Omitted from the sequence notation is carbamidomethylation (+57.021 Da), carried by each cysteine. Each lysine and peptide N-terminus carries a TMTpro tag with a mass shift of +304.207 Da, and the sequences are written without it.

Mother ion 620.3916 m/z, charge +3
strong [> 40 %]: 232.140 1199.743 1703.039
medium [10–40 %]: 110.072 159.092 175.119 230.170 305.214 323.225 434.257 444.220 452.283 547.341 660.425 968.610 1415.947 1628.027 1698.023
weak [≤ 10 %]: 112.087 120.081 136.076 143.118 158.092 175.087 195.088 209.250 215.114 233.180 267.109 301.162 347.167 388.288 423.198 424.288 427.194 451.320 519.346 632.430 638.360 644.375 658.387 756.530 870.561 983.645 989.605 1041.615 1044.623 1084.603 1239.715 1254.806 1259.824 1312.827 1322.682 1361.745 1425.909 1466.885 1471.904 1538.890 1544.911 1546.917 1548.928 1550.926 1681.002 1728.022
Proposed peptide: ELLPLLKPN(deam)GR
Confidence: confident, 99%
Formula: C73[13C]14H149N17[15N]4O22; Mass error: -0.4 ppm; Matched intensity: 51%; Bonds covered: 9 of 10; From protein: carbonyl reductase (NADPH) (LOC103066276, A0A9F2N6T7); Location: 123-133; Taxon: Python bivittatus
Matched peaks:
* 232.140 = y2
* 1199.743 = y8
* 660.425 = b3
* 444.220 = y4
* 547.341 = b2
* 175.119 = y1
* 434.257 = b1
* 1415.947 = b7
* 305.214 = whole tag
* 1628.027 = b9
* 968.610 = PLLKPN(deam) internal
* 347.167 = y3
* 756.530 = PLLK internal
* 870.561 = b5
* 1312.827 = y9
* 1425.909 = y10
* 983.645 = b6
* 215.114 = y2-NH3
* 989.605 = y6
* 158.092 = y1-NH3
* 427.194 = y4-NH3
* 632.430 = a3
* 112.087 = imm R-NH3
* 519.346 = a2

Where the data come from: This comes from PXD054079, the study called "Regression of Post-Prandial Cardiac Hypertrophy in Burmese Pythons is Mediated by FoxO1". Source organism: Python bivittatus. The study asks how post-prandial cardiac hypertrophy in Burmese pythons regresses during fasting after a meal. Python ventricular tissue from several feeding timepoints (2 pythons per timepoint, 2 preparations per ventricle) was profiled by TMT-based proteomics alongside transcriptomics, and FoxO1 function was tested in cultured cardiomyocytes treated with post-fed python plasma. Conditions of this sample: material: heart ventricle tissue; mixed: pooled feeding timepoints (TMT multiplex). The peptides result from digestion with trypsin. The measurements were made on Q Exactive HF-X. The software merged each recognised isotope cluster into one peak at charge 1.